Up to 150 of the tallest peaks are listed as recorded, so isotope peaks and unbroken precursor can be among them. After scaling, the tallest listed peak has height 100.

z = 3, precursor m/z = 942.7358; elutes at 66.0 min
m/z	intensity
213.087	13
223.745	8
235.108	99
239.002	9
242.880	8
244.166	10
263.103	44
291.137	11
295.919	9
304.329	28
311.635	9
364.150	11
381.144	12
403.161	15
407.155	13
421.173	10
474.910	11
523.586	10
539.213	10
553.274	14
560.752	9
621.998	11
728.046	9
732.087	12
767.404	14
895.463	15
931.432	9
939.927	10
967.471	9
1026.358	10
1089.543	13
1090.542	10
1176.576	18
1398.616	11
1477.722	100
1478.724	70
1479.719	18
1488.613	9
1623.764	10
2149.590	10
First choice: no confident match

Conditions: Peptides were generated by digestion with trypsin. Measurements were performed with Q Exactive as the instrument.